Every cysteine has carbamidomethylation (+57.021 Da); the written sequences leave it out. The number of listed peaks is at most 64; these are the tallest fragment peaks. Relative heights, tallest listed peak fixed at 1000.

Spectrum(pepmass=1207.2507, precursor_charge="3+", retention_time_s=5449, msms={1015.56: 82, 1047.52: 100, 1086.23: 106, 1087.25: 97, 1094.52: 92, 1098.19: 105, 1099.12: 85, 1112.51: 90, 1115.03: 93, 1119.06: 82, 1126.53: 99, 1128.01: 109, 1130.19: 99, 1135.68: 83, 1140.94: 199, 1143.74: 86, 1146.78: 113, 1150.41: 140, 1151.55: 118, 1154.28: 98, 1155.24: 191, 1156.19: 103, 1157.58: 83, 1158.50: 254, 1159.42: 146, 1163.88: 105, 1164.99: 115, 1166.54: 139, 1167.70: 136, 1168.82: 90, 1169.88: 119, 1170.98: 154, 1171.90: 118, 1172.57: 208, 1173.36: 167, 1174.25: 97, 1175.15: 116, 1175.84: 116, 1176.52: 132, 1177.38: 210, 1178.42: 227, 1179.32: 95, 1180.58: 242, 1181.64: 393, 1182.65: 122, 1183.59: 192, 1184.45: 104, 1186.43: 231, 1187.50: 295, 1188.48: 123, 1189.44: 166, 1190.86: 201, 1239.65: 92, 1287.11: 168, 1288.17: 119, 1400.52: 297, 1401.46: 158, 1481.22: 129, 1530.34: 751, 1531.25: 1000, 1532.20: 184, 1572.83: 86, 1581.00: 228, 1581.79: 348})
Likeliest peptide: SLCVTPYPEPSECSWKDPEAEAALELALSITR, probability 65%; or anything else, probability 35%
Observed mass: 3618.730 Da
Peaks accounted for: y(9) = 1015.56 | b(9) = 1047.52 | b(10)-18 = 1126.53 | y(11) = 1157.58 | y(23)^2 = 1287.11 | y(27)^2 = 1530.34 | b(28)^2 = 1572.83 | y(28)^2 = 1581.00

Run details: The peptides come from proteins digested with trypsin. Fragmentation type: CID. Fragment tolerance: 0.5 m/z.